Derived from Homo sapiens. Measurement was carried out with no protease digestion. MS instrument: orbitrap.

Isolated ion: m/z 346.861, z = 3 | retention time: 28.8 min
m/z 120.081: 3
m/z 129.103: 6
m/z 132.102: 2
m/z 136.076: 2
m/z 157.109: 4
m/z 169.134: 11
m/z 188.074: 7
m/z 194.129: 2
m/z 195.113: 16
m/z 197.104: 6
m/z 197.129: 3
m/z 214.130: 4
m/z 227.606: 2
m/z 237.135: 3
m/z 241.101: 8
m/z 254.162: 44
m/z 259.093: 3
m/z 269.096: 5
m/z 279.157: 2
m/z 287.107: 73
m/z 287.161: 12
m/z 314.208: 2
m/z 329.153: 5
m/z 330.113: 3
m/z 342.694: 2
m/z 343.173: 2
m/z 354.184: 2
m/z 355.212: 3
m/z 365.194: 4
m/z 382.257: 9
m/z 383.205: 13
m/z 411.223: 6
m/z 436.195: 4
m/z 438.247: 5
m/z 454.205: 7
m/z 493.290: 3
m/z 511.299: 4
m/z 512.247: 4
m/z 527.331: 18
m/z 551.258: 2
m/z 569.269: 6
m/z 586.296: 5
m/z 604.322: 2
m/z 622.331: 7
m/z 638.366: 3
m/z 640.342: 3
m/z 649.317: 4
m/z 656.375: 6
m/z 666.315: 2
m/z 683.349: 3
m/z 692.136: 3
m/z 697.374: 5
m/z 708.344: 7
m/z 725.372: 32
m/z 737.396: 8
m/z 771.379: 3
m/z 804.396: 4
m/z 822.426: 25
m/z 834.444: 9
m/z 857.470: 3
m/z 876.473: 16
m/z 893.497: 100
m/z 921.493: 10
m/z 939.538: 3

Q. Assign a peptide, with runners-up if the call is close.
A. RPEEGRPVV
Match confidence: confident, 99%

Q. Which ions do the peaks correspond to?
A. a8 at 893.497 | b2 at 254.162 | b6 at 725.372 | b7 at 822.426 | y5 at 527.331 | b3 at 383.205 | b8 at 921.493 | b6-NH3 at 708.344 | b5 at 569.269 | y6 at 656.375 | a6 at 697.374 | b3-H2O at 365.194 | b4 at 512.247 | b2-NH3 at 237.135 | y6-H2O at 638.366 | a3 at 355.212 | b5-H2O at 551.258 | internal EGR at 343.173 | b6-H2O^2 at 354.184 | y3 at 314.208

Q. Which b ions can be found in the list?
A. b2, b3, b4, b5, b6, b7 and b8.